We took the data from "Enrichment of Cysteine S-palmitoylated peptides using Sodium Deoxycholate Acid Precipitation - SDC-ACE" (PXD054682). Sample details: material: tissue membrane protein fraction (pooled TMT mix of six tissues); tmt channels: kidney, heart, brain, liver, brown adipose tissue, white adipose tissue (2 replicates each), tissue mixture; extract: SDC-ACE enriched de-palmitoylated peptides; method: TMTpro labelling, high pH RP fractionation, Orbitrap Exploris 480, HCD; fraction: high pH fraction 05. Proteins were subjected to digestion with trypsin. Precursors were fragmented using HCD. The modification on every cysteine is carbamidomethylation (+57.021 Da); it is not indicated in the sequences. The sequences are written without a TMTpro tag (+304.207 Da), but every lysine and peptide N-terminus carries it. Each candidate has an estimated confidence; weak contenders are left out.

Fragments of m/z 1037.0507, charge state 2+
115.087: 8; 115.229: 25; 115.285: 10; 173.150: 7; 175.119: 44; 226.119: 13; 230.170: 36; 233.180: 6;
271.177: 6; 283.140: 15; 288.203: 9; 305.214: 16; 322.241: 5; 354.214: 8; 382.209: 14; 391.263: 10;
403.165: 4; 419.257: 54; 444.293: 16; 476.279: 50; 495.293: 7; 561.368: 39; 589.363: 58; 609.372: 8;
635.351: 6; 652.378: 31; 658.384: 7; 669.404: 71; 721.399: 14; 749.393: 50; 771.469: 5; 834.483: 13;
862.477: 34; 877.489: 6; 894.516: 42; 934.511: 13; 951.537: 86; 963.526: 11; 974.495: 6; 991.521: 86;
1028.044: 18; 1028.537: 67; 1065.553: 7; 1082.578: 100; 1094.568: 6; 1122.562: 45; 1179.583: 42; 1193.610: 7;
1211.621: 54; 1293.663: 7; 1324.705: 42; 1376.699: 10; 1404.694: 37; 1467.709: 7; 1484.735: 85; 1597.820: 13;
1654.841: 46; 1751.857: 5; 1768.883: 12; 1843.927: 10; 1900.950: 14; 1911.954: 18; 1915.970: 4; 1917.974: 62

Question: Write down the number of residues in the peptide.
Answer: The peptide is 16 residues long.

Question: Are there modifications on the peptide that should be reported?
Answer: None to report.

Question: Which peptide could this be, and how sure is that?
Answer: NGICLEMGPQPQGVLR
Certainty: confident
Other possibilities: nothing close

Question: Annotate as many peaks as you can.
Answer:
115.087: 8 ?; 115.229: 25 ?; 115.285: 10 ?; 173.150: 7 ?; 175.119: 44 y1; 226.119: 13 internal PQ; 230.170: 36 ?; 233.180: 6 ?;
271.177: 6 y2-NH3; 283.140: 15 internal GPQ; 288.203: 9 y2; 305.214: 16 whole tag; 322.241: 5 ?; 354.214: 8 ?; 382.209: 14 internal PQGV; 391.263: 10 a1;
403.165: 4 internal CLE; 419.257: 54 b1; 444.293: 16 y4; 476.279: 50 b2; 495.293: 7 internal PQGVL; 561.368: 39 a3; 589.363: 58 b3; 609.372: 8 ?;
635.351: 6 ?; 652.378: 31 y6-NH3; 658.384: 7 ?; 669.404: 71 y6; 721.399: 14 a4; 749.393: 50 b4; 771.469: 5 ?; 834.483: 13 a5;
862.477: 34 b5; 877.489: 6 y8-NH3; 894.516: 42 y8; 934.511: 13 y9-NH3; 951.537: 86 y9; 963.526: 11 a6; 974.495: 6 b6-NH3; 991.521: 86 b6;
1028.044: 18 p-H2O²⁺; 1028.537: 67 p-NH3²⁺; 1065.553: 7 y10-NH3; 1082.578: 100 y10; 1094.568: 6 a7; 1122.562: 45 b7; 1179.583: 42 b8; 1193.610: 7 y11-H2O;
1211.621: 54 y11; 1293.663: 7 ?; 1324.705: 42 y12; 1376.699: 10 a10; 1404.694: 37 b10; 1467.709: 7 y13-NH3; 1484.735: 85 y13; 1597.820: 13 y14;
1654.841: 46 y15; 1751.857: 5 ?; 1768.883: 12 b14-NH3; 1843.927: 10 ?; 1900.950: 14 ?; 1911.954: 18 ?; 1915.970: 4 ?; 1917.974: 62 ?

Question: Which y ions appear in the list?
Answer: y1, y2, y4, y6, y8, y9, y10, y11, y12, y13, y14 and y15.